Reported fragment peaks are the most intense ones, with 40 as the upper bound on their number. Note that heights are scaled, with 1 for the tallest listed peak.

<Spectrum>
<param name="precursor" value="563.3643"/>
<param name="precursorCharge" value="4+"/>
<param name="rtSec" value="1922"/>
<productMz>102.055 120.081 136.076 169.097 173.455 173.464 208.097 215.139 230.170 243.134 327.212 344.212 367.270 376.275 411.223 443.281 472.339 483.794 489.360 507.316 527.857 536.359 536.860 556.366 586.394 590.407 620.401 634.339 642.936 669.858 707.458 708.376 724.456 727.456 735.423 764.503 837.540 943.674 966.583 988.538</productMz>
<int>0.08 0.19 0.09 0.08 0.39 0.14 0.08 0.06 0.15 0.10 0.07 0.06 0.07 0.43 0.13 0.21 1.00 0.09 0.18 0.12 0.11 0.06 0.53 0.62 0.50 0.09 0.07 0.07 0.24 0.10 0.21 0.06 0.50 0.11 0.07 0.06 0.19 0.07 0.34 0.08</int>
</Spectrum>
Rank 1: (tmt)-NVIPALELVEPIK(tmt)K(tmt), confident, 99%
Modifications: a TMT 6/10/11-plex tag on the N-terminus, a TMT 6/10/11-plex tag on K13 and a TMT 6/10/11-plex tag on K14
Elemental formula: C97[13C]12H187N20[15N]3O26
Cleavages seen: 11 of 13
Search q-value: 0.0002
Source protein: Prosaposin (PSAP, P07602)
Residues: 291-304
Measured neutral mass: 2249.428 Da
Residues whose order the peaks leave open: P4-A5, P11-I12
Matched peaks:
376.275 → y1
367.270 → y2++
943.674 → y4
472.339 → y4++
536.860 → y5++
586.394 → y6++
642.936 → y7++
707.458 → y8++
344.212 → b1
443.281 → b2
556.366 → b3
724.456 → b5
837.540 → b6
966.583 → b7
527.857 → y5-H2O++
169.097 → internal PA
215.139 → internal LE-CO
243.134 → internal LE
411.223 → internal PALE
102.055 → imm E
230.170 → whole tag

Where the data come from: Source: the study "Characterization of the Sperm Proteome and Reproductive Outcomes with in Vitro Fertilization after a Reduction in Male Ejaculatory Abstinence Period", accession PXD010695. Source organism: Homo sapiens. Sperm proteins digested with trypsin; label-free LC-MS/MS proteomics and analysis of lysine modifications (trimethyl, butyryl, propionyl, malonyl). Sample details: material: sperm from semen; clinical group: normal. Protease: trypsin. Fragment spectra were generated by HCD and measured on Orbitrap Fusion.